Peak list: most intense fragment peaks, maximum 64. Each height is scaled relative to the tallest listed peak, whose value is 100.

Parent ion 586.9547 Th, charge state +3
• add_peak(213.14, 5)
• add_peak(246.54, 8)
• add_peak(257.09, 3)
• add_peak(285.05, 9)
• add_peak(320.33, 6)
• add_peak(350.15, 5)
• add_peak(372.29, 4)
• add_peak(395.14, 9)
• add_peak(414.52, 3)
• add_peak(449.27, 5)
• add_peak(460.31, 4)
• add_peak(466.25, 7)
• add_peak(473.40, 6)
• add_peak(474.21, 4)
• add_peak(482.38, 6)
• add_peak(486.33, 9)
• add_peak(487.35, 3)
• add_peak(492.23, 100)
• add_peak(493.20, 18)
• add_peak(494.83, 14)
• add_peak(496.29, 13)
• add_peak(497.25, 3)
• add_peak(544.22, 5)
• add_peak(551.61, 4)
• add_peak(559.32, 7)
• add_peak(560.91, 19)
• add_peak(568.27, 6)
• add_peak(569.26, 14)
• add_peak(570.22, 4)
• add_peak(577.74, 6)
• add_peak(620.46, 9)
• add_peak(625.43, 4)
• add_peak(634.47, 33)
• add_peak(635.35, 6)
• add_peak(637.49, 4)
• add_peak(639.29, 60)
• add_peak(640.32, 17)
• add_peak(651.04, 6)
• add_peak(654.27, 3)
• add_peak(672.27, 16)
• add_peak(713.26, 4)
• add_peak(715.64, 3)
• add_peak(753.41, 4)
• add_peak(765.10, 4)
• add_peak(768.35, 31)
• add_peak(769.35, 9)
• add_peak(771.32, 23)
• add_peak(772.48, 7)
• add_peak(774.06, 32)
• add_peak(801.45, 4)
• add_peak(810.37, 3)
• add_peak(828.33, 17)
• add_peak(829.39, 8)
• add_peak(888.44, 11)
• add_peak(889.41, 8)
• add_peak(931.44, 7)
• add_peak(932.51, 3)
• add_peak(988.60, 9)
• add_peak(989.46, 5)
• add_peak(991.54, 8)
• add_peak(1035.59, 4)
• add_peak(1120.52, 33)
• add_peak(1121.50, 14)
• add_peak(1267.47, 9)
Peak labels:
y3 +GYR 395.14
y4 +P 492.23
y4++ 246.54
y5 +F 639.29
y6 +E 768.35
y7 +Y 931.44
y7++ 466.25
y8++ +G 494.83
y9++ +V 544.22
y10++ +W 637.49
y13++ +N(deam)GT 774.06
b2 +VI 213.14
b6 672.27
b7 +V 771.32
b8 +G 828.33
b9 +Y 991.54
b9++ 496.29
b10 +E 1120.52
b10++ 560.91
b11 +F 1267.47
b11++ 634.47
b6-H2O 654.27
b7-H2O 753.41
b8-H2O 810.37
b11-H2O++ 625.43
b5 or y8-NH3++ 486.33
y4 isotope 493.20
y5 isotope 640.32
y6 isotope 769.35
b7 isotope 772.48
b8 isotope 829.39
y7 isotope 932.51
b10 isotope 1121.50
Possible peptides: {"VIN(deam)GTWVGYEFPGYR": "strong, 95%"}
PTMs: deamidation on N3 | Molecular formula: C84H115N19O23 | Matched intensity: 76% | Bond coverage: 9 of 14 | Source protein: Beta-crystallin B3 (Crybb3, P02524) | Residues: 153-167 | Residues whose order the peaks leave open: V1-I2, N3-T5, G13-R15

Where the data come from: Derived from Rattus norvegicus. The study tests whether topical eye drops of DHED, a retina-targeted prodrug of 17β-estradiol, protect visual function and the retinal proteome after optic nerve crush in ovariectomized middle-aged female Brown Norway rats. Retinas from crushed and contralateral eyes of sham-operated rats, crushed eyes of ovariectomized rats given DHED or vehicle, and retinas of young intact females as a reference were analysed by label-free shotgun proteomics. Protease: trypsin. Run on LTQ Orbitrap Velos. Low-resolution MS/MS; allow 0.5 m/z on fragment masses.